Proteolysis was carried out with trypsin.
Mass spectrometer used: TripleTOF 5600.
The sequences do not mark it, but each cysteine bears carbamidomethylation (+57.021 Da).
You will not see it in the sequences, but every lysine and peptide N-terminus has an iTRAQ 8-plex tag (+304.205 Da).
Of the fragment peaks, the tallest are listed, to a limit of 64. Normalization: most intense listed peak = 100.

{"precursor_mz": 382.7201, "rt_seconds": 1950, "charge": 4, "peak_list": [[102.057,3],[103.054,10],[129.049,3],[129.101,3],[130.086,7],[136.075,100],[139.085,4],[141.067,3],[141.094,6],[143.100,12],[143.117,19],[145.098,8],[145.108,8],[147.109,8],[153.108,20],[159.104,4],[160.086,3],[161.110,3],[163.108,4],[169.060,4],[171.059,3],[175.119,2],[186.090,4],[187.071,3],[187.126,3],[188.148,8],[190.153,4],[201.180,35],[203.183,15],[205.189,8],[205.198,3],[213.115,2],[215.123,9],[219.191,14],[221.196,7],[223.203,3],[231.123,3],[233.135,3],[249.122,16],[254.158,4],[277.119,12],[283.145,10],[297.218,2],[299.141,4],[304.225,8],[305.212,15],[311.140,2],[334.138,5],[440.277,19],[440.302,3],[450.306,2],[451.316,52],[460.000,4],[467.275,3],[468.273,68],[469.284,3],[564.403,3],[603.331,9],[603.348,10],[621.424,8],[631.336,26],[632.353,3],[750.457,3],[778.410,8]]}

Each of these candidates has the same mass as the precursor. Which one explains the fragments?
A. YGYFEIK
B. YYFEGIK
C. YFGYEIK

B, peptide YYFEGIK. b and y ion matches: 3 for A, 7 for B and 3 for C.

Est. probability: 0.99
Peak labels:
| m/z | ion |
|---|---|
| 451.316 | y1 |
| 564.403 | y2 |
| 621.424 | y3 |
| 750.457 | y4 |
| 468.273 | b1 |
| 631.336 | b2 |
| 778.410 | b3 |
| 440.277 | a1 |
| 603.348 | a2 |
| 169.060 | internal-EG-H2O |
| 187.071 | internal-EG |
| 249.122 | internal-FE-CO |
| 277.119 | internal-FE |
| 283.145 | internal-YF-CO |
| 311.140 | internal-YF |
| 334.138 | internal-FEG |
| 136.075 | immonium Y |
| 305.212 | whole tag |